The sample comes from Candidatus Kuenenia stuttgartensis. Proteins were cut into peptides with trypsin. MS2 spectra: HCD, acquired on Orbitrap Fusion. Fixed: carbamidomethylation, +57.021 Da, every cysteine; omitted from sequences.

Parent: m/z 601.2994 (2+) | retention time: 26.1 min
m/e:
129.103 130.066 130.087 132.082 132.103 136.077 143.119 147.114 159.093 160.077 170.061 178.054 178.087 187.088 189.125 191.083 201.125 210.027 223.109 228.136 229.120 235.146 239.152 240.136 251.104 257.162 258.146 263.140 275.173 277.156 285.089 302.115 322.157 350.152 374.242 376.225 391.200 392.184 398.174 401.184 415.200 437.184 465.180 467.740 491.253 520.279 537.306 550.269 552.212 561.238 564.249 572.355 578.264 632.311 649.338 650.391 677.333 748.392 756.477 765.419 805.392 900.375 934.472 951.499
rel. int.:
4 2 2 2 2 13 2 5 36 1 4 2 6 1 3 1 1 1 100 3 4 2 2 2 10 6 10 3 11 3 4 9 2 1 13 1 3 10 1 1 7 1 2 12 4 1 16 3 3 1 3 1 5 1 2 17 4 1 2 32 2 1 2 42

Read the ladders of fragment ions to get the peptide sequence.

The uncharged mass of the precursor at m/z 601.2994 (2+) is 1200.584 Da.

Stepping through the y ions from the C-terminus, beginning from water plus a proton (19.018):
y1 147.114: +128.096 = K
y2 275.173: +128.059 = Q
y3 374.242: +99.069 = V
y4 537.306: +163.064 = Y
y5 650.391: +113.085 = L/I
y6 765.419: +115.028 = D
y7 951.499: +186.080 = W
From the final y ion to the whole peptide (MH+): 250.09 = maybe S + Y; order not shown

b ladder (N-terminus first), start = proton (1.007):
b2 251.104: +250.097 = maybe S + Y; order not shown
b3 437.184: +186.080 = W
b4 552.212: +115.028 = D

That gives [gap 250.097]WDLYVQK; these steps do not settle the rest. I and L are not distinguished.

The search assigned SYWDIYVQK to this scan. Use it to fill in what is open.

250.097: SY, 250.095 by calculation
The peptide's calculated mass is 1200.582 Da.

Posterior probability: 99%
Explained peaks: 129.103 y1-H2O; 130.087 y1-NH3; 136.077 imm Y; 147.114 y1; 159.093 imm W; 201.125 int. DI-CO; 223.109 a2; 228.136 int. VQ; 229.120 int. DI; 235.146 int. YV-CO; 251.104 b2; 257.162 y2-H2O; 258.146 y2-NH3; 263.140 int. YV; 275.173 y2; 277.156 int. IY; 302.115 int. WD; 322.157 int. YW-CO; 350.152 int. YW; 374.242 y3; 376.225 int. IYV; 391.200 int. YVQ; 392.184 int. DIY; 415.200 int. WDI; 437.184 b3; 465.180 int. YWD; 467.740 y7-NH3^2+; 491.253 int. DIYV; 520.279 y4-NH3; 537.306 y4; 552.212 b4; 578.264 int. YWDI; 650.391 y5; 748.392 y6-NH3; 765.419 y6; 934.472 y7-NH3; 951.499 y7